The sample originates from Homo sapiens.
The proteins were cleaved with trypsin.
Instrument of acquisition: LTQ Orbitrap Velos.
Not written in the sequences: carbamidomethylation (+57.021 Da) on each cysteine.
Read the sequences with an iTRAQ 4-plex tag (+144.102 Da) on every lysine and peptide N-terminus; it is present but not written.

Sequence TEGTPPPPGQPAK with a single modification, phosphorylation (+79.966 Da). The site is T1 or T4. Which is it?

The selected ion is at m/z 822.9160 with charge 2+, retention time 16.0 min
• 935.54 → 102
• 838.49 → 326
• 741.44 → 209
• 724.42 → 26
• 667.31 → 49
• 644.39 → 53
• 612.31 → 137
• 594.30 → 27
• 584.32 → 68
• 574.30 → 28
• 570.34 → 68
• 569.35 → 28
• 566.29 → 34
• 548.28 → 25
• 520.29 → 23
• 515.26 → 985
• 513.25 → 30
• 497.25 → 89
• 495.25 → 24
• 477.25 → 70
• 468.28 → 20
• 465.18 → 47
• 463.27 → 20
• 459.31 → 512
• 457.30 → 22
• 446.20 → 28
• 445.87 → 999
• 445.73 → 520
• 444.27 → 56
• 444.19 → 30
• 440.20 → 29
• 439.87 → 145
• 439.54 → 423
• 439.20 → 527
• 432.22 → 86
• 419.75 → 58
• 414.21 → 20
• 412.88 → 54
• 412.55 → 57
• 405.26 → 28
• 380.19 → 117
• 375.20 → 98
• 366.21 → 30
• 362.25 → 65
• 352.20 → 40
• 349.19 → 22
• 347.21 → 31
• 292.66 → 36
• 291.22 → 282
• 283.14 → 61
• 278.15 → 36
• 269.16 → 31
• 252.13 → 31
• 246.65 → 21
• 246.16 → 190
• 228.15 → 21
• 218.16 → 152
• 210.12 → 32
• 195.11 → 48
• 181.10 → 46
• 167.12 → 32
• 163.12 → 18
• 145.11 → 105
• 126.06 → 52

For b1 at 246.16, b2 at 375.20 and b3 at 432.22, T4 gives a match and placement on T1 gives none. The site turns out to be T4: TEGT(+79.97)PPPPGQPAK.

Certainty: 0.99
Annotation:
intact tag: 145.11
internal-PP-CO: 167.12
internal-PP: 195.11
a1: 218.16
b1: 246.16
internal-PPG: 252.13
internal-PGQ: 283.14
y1: 291.22
a2: 347.21
internal-PPPG: 349.19
y2: 362.25
b2: 375.20
internal-PPGQ: 380.19
b3-H2O: 414.21
y7^2+: 419.75
b3: 432.22
y3: 459.31
y8^2+: 468.28
internal-PPPGQ: 477.25
b4-H3PO4: 515.26
internal-PPGQPA: 548.28
y4-H2O: 569.35
y4-NH3: 570.34
internal-PPPPGQ: 574.30
b5-H3PO4: 612.31
y5: 644.39
y6-NH3: 724.42
y6: 741.44
y7: 838.49
y8: 935.54